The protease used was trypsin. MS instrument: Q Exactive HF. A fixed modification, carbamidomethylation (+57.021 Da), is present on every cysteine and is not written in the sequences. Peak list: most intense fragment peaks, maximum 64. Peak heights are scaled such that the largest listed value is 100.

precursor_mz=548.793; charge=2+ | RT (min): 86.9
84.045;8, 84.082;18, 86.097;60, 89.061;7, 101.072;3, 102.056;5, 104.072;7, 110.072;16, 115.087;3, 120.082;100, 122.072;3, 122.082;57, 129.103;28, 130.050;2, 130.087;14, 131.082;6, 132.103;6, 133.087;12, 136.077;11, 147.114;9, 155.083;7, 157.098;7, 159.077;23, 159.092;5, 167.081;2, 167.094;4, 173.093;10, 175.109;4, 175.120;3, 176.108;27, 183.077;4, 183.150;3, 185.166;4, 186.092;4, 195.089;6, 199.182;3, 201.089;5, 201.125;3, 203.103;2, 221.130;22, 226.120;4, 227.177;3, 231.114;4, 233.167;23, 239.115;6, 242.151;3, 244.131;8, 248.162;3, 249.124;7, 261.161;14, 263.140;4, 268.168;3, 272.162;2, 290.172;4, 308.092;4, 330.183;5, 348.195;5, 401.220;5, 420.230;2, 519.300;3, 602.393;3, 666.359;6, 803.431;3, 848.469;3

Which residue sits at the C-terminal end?
Residue: lysine (K).

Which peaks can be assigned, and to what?
147.11 -> y(1) | 248.16 -> y(2) | 602.39 -> y(5) | 848.47 -> y(7) | 249.12 -> b(2) | 129.10 -> y(1)-H2O | 130.09 -> y(1)-NH3 | 231.11 -> b(2)-H2O | 221.13 -> a(2) | 84.05 -> Q-NH3 immonium | 84.08 -> K-NH3 immonium | 86.10 -> L/I immonium | 101.07 -> Q immonium | 120.08 -> F immonium

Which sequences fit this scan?
FTDMLQLTK [98%]

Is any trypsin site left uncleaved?
The peptide contains none.

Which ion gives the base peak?
That's F immonium at m/z 120.082, in other words the immonium ion of phenylalanine.

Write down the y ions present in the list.
y1, y2, y5 and y7.

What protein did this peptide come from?
Cytosol aminopeptidase (A0A4D5RNL1, Ixodes scapularis), residues 67 to 75; it is shared, with other genes numbering 1.